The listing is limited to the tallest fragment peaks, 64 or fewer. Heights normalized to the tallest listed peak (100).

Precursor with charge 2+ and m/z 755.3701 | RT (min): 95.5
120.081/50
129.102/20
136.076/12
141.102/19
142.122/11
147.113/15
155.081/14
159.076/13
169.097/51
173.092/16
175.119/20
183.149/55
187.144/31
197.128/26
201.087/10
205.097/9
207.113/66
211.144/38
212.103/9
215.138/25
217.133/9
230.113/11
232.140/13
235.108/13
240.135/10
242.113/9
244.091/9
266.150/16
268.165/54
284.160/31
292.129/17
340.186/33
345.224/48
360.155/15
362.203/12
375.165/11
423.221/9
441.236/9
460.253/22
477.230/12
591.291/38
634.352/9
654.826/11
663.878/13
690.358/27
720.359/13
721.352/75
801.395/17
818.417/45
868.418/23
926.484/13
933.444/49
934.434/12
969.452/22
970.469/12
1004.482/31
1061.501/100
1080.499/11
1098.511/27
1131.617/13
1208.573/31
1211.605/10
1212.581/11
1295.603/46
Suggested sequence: LTSFGADQVMDLGR
Match probability: 99%
Mods: none | Monoisotopic mass: 1508.7293 Da | Precursor mass error: -2.4 ppm | Bonds covered: 12 of 13 | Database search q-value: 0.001 | Protein match: Solute carrier family 15 member 3 (SLC15A3, Q8IY34) | Cleavage: one end was not made by the enzyme
Explained peaks: 120.081 -> imm(F), 175.119 -> y1, 187.144 -> a2, 197.128 -> b2-H2O, 205.097 -> int(FG), 207.113 -> int(SF-CO), 215.138 -> b2, 232.140 -> y2, 235.108 -> int(SF), 244.091 -> int(DQ), 284.160 -> b3-H2O, 292.129 -> int(SFG), 345.224 -> y3, 460.253 -> y4, 591.291 -> y5, 690.358 -> y6, 801.395 -> y7-NH3, 818.417 -> y7, 933.444 -> y8, 1004.482 -> y9, 1061.501 -> y10, 1208.573 -> y11, 1295.603 -> y12

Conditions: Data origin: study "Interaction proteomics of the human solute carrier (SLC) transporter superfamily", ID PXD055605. Species sampled: Homo sapiens. Sample details: strain: HEK 293 Jump In T-REx; material: cells; genotype: overexpression of strep-HA-tagged SLC15A3; treatment: doxycycline induction; dose: 1 µg/mL doxycycline; time: 24 h induction; medium: high-glucose DMEM with 10% FBS; extract: StrepTactin affinity purification. Protease: trypsin. MS instrument: Q Exactive | fragmentation: HCD.